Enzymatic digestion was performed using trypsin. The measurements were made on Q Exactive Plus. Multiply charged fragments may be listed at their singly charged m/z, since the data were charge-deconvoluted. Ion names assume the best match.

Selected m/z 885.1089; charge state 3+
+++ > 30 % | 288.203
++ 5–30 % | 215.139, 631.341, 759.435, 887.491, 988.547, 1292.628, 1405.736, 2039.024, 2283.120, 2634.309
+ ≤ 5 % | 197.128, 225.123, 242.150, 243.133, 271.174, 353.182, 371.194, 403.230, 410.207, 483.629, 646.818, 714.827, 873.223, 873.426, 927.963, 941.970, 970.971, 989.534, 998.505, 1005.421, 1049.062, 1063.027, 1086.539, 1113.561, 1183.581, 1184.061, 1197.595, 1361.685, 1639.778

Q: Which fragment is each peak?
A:
m/z 288.203: y2 +LR
m/z 403.230: y3 +D
m/z 631.341: y5 +LD
m/z 759.435: y6 +K
m/z 887.491: y8 +GA
m/z 988.547: y9 +T
m/z 1292.628: y12 +GSC(cam)
m/z 646.818: y12²⁺
m/z 1405.736: y13 +I
m/z 941.970: y17²⁺
m/z 998.505: y18²⁺ +L
m/z 1063.027: y19²⁺ +E
m/z 1113.561: y20²⁺ +T
m/z 2283.120: y21 +G
m/z 243.133: b2 +EL
m/z 371.194: b3 +Q
m/z 1361.685: b12
m/z 1183.581: b22²⁺
m/z 271.174: y2-NH3
m/z 1197.595: y22-NH3²⁺
m/z 225.123: b2-H2O
m/z 353.182: b3-H2O
m/z 410.207: b4-H2O
m/z 215.139: a2
m/z 242.150: internal LQ

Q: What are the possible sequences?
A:
1. ELQGTELDKAYIGSC(cam)TGAKLDDLR | 0.99

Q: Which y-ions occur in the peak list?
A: y2, y3, y5, y6, y8, y9, y12, y13, y17, y18, y19, y20 and y21.

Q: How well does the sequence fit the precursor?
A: m/z calculated: 885.1094. Resulting error: -0.6 ppm.

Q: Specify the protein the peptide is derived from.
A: 3-isopropylmalate dehydratase large subunit (leuC2, A0A060HQ52), residues 340 to 363.